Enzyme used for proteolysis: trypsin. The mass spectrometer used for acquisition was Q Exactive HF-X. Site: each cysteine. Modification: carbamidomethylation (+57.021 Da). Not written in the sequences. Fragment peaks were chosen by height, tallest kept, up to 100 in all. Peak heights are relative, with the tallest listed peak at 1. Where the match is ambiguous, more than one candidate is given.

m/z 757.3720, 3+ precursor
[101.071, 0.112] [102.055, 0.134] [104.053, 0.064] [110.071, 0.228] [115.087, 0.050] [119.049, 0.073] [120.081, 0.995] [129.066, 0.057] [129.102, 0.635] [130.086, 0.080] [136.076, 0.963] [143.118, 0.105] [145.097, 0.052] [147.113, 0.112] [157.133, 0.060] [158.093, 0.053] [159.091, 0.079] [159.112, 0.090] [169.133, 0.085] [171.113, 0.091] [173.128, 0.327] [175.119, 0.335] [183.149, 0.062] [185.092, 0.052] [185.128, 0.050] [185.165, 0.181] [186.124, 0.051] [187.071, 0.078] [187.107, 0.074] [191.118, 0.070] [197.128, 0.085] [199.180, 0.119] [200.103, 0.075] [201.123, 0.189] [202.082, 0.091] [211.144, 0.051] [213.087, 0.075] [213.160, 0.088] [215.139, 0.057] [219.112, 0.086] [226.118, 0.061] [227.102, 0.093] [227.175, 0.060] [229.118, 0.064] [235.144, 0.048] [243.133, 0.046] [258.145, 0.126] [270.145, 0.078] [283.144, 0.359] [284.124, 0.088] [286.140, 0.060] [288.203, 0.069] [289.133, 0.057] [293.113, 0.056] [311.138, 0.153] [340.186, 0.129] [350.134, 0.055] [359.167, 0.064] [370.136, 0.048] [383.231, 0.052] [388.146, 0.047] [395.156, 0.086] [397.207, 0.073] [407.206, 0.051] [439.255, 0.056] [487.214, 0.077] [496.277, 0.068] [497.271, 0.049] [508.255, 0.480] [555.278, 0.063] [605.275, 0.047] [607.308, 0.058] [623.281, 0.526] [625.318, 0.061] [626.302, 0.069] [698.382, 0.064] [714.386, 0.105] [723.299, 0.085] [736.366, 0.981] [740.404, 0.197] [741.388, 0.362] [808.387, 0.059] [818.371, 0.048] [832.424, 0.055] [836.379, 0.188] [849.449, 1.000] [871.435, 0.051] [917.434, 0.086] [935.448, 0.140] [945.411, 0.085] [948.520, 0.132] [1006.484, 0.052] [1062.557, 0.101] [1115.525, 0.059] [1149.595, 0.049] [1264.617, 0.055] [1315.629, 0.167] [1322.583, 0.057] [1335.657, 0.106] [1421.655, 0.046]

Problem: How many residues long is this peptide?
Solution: It has 20 residues.

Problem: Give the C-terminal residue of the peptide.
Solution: Arginine, R.

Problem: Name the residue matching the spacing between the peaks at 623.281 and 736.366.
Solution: The gap is 113.085, which matches leucine or isoleucine (L/I), residue mass 113.084.

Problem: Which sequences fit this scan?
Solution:
1) FYEGPELVADSNVILDTTMR | confident, 99%

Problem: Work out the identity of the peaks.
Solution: 849.45 = y7; 120.08 = immonium F; 736.37 = y6; 136.08 = immonium Y; 623.28 = y5; 508.26 = y4; 283.14 = a2; 175.12 = y1; 201.12 = internal LD-CO; 836.38 = b7; 185.17 = internal LV-CO; 311.14 = b2; 935.45 = b8; 102.06 = immonium E; 948.52 = y8; 340.19 = internal PEL; 199.18 = internal IL-CO; 1335.66 = y12; 143.12 = internal VA-CO; 1062.56 = y9; 227.10 = internal PE; 171.11 = internal VA; 202.08 = internal SN; 213.16 = internal LV; 284.12 = internal EGP; 917.43 = b8-H2O; 723.30 = b6; 187.07 = internal EG; 397.21 = internal GPEL; 229.12 = internal LD; 104.05 = immonium M; 625.32 = internal PELVAD; 286.14 = internal VAD; 227.18 = internal IL; 808.39 = a7; 1322.58 = b12; 215.14 = internal EL-CO; 289.13 = y2-NH3; 439.26 = internal PELV; 293.11 = internal YE; 350.13 = internal YEG; 832.42 = y7-NH3; 1264.62 = y11; 158.09 = y1-NH3; 1006.48 = b9; 407.21 = y3; 1149.60 = y10; 818.37 = b7-H2O; 605.28 = y5-H2O; 388.15 = internal ADSN; 1421.66 = b13; 243.13 = internal EL

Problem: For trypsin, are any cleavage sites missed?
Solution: No site was missed.